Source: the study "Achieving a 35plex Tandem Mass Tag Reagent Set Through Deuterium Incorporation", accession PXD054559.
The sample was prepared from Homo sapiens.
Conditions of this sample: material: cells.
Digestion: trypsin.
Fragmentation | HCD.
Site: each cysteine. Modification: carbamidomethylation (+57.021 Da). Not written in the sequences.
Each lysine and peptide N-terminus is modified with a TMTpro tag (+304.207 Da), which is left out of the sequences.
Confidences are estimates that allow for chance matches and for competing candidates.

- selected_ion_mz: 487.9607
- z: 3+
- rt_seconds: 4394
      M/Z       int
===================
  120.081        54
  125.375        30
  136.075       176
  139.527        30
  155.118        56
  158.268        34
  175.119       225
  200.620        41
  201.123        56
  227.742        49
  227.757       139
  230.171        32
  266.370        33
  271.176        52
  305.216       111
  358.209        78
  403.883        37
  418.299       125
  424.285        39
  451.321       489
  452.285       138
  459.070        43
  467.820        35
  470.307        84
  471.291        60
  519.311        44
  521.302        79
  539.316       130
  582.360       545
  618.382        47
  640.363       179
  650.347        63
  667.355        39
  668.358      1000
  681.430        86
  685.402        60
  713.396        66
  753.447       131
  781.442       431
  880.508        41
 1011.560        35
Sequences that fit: {"FSELVMK": "99%"}
PTMs: only the fixed ones; Formula: C55[13C]14H114N10[15N]4O17S; Theoretical neutral mass: 1460.8558 Da; Bonds covered: 6 of 6; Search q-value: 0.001; Protein match: Cytoskeleton-associated protein 5 (CKAP5, Q14008); Position in protein: 1705-1711; Organism: Homo sapiens
Interpreted peaks: {"120.08": "imm(F)", "305.22": "whole tag", "424.29": "a1", "451.32": "y1", "452.29": "b1", "521.30": "b2-H2O", "539.32": "b2", "582.36": "y2", "640.36": "a3", "650.35": "b3-H2O", "668.36": "b3", "681.43": "y3", "753.45": "a4", "781.44": "b4", "880.51": "b5", "1011.56": "b6"}